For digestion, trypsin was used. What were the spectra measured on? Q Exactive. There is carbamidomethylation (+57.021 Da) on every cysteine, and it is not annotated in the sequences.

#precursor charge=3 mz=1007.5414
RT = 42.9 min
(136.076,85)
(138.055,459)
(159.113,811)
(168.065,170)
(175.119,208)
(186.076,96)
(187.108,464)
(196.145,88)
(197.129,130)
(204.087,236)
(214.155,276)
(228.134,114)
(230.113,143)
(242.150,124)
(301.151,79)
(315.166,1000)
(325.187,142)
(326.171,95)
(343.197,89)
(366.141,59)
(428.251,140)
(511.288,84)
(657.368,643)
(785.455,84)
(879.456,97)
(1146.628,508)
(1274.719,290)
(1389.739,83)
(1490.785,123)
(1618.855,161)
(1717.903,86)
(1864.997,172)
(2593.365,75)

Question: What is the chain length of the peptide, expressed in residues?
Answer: Peptide length = 27 residues.

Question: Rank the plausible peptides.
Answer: {"SVQITQAESLVFVQTDKPTYKPGQTVR": 0.99}

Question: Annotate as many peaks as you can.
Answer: immonium Y = 136.076, a2 = 159.113, y1 = 175.119, b2 = 187.108, internal QI-CO = 214.155, internal VQ = 228.134, internal TQ = 230.113, internal QI = 242.150, internal TQA = 301.151, b3 = 315.166, internal QIT-H2O = 325.187, internal QIT = 343.197, b4 = 428.251, b5-H2O = 511.288, y7 = 785.455, y10 = 1146.628, y11 = 1274.719, y12 = 1389.739, y13 = 1490.785, y14 = 1618.855, y16 = 1864.997, y23 = 2593.365

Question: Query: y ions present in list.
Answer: y1, y7, y10, y11, y12, y13, y14, y16 and y23.

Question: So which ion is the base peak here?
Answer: m/z 315.166 is b3: the first 3 residues (SVQ), charge 1+.